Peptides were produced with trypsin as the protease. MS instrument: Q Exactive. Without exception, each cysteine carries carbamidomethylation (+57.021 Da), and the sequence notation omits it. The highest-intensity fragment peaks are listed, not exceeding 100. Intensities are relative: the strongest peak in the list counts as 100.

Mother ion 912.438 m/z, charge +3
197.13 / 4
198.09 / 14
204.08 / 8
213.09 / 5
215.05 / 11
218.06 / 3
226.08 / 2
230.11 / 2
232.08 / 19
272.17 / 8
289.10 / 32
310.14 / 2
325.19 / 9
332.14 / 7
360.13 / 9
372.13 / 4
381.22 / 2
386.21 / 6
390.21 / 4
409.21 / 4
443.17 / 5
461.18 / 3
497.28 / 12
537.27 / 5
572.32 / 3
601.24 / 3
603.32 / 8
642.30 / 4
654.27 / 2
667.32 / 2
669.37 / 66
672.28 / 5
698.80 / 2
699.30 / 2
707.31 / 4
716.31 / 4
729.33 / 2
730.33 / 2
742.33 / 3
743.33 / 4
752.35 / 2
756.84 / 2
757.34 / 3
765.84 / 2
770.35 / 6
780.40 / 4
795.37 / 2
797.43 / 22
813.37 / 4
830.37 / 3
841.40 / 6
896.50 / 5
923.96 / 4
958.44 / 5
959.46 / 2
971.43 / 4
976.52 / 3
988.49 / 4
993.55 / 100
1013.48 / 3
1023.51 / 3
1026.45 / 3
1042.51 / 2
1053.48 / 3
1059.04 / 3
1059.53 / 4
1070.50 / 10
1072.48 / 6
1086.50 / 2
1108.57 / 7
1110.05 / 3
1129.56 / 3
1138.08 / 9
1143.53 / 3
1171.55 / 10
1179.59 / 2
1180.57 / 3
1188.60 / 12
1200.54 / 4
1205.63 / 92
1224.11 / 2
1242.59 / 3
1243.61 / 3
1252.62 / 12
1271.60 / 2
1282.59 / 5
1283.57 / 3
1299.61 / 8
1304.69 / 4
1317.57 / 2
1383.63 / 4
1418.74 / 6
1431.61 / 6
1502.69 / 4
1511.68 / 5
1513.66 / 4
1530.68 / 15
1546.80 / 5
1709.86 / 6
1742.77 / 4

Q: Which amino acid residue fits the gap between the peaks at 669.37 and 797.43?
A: Delta = 128.06; match: glutamine (Q) (residue mass 128.06).

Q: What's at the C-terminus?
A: R, that is, arginine.

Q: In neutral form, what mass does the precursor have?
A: In daltons, 2734.292, from (m/z − 1.00728) × 3.

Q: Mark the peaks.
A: {"993.55": "y9", "1205.63": "y11", "669.37": "y6", "289.10": "b3", "797.43": "y7", "232.08": "b2", "1530.68": "b16", "497.28": "y9++", "1252.62": "y25++", "1188.60": "y23++", "325.19": "int(PVQ)", "1138.08": "y22++", "360.13": "b4", "204.08": "a2", "603.32": "y11++", "272.17": "y2", "332.14": "a4", "1108.57": "y10", "386.21": "y3", "1431.61": "b15", "1709.86": "y15", "1418.74": "y13", "672.28": "b8-H2O", "896.50": "y8", "1546.80": "y14", "443.17": "b5-H2O", "213.09": "int(PD)", "537.27": "int(PDPVQ)", "716.31": "b15++", "390.21": "y7-H2O++", "1304.69": "y12", "743.33": "b9-H2O", "923.96": "y16++", "1502.69": "a16", "780.40": "y7-NH3", "409.21": "int(VPDP)", "1059.53": "y20++ isotope", "197.13": "int(VP)", "1513.66": "b16-NH3", "707.31": "b15-H2O++", "1742.77": "b18", "461.18": "b5", "601.24": "b7-H2O", "1026.45": "b12", "1243.61": "y25-H2O++", "1023.51": "y19++", "218.06": "int(CG)", "757.34": "b16-NH3++", "1059.04": "y20++", "976.52": "y9-NH3", "572.32": "y5", "1129.56": "y22-NH3++", "1224.11": "y24++", "1179.59": "y23-H2O++", "310.14": "int(PDP)", "1317.57": "b14", "765.84": "b16++", "230.11": "int(GAT)", "756.84": "b16-H2O++"}

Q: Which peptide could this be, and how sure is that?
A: ACGATGTAAGAHYQNVPDPVQPSVNPR (prob. 99%)

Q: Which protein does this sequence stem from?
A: Superoxide dismutase (FRAAL6501, Q0RBR0), residues 111 to 137.